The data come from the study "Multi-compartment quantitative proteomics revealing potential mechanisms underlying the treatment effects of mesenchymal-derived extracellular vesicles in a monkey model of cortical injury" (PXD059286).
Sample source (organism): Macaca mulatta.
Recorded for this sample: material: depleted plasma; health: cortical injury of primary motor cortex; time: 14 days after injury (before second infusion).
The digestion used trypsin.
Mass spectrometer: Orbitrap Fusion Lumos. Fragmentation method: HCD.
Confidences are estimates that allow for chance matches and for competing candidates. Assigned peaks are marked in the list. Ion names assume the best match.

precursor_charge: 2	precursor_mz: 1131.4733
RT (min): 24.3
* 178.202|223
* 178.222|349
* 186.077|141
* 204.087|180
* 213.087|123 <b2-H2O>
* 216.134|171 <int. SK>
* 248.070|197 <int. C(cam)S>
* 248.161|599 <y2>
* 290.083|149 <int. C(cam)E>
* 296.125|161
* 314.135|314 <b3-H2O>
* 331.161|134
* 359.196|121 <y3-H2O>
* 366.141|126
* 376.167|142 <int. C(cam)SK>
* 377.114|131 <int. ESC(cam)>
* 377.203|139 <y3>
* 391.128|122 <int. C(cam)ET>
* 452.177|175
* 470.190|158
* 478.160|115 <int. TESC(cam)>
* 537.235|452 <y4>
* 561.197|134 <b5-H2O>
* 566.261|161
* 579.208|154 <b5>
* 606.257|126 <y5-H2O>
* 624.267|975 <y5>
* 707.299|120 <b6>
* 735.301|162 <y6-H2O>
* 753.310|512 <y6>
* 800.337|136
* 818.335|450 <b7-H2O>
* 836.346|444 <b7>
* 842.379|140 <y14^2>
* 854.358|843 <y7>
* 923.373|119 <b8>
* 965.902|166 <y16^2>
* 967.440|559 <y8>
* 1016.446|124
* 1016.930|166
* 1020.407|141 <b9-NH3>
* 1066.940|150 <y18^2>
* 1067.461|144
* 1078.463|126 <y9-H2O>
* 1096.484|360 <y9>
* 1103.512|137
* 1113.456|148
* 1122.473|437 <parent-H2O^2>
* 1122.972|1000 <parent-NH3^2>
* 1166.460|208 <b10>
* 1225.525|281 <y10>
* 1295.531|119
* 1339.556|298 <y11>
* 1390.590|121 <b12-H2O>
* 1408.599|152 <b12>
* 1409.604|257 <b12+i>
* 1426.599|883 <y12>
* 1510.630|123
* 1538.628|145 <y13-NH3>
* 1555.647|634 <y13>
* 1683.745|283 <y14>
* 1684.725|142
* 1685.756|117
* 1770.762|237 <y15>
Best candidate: ETTC(cam)SKESNEELTESC(cam)ETK
P(correct): 0.99
Chemical formula: C87H144N24O42S2 | Theoretical neutral mass: 2260.9311 Da | Bonds covered: 16 of 18 | Taxon: Macaca mulatta | Residues the ladder does not order: T18-K19